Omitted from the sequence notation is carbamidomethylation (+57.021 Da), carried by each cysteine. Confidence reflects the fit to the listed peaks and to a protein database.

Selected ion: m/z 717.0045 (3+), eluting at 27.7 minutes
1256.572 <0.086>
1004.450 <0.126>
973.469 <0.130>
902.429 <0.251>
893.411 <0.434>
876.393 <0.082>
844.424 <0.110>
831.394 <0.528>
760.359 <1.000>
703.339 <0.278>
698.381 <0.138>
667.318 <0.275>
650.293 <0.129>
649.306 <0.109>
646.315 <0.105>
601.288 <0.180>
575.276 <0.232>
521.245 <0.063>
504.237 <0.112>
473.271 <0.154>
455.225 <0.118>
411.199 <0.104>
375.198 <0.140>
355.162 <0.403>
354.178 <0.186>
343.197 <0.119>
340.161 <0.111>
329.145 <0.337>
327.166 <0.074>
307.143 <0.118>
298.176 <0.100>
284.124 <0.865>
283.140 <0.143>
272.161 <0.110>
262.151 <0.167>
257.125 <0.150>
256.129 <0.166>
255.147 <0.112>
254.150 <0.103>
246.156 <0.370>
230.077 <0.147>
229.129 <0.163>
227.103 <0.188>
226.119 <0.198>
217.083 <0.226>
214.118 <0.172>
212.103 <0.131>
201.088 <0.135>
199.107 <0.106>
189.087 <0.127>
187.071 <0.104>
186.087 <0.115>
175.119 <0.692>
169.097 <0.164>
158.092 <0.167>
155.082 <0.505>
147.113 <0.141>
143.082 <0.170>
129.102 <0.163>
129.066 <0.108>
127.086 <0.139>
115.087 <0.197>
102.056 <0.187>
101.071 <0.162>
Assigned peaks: 175.12 (y1); 246.16 (y2); 375.20 (y3); 504.24 (y4); 575.28 (y5); 646.32 (y6); 703.34 (y7); 760.36 (y8); 831.39 (y9); 902.43 (y10); 973.47 (y11); 155.08 (b2); 212.10 (b3); 283.14 (b4); 354.18 (b5); 411.20 (b6); 667.32 (b8); 893.41 (b10); 158.09 (y1-NH3); 229.13 (y2-NH3); 521.25 (b7-H2O); 649.31 (b8-H2O); 650.29 (b8-NH3); 127.09 (a2); 255.15 (a4); 115.09 (internal-AA-CO); 129.07 (internal-GA); 143.08 (internal-AA); 186.09 (internal-GQ); 187.07 (internal-GE); 199.11 (internal-PE-CO); 201.09 (internal-EA); 214.12 (internal-AAA); 226.12 (internal-QP); 227.10 (internal-PE); 257.13 (internal-QQ); 284.12 (internal-EPG); 329.15 (internal-GEAA); 355.16 (internal-QPE); 101.07 (Imm-Q); 102.06 (Imm-E)
Top hit: GPGAAGQQPEPGEAAAGGAAEEAR
Probability: 0.99
PTMs: none; Molecular formula: C87H137N29O35; Calculated monoisotopic mass: 2147.9832 Da; Share of listed intensity explained: 77%; Backbone bonds with an ion: 18 of 23; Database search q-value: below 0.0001; Protein match: Acyl-CoA binding domain containing 3 (ACBD3, A0ABI7WT68); Species: Felis catus; Order taken from the database: G1-P2, P9-E10, P11-E13

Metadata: Sampled organism(s): Felis catus. Proteins were proteolysed with trypsin. Acquisition details: instrument Q Exactive HF, fragmentation HCD.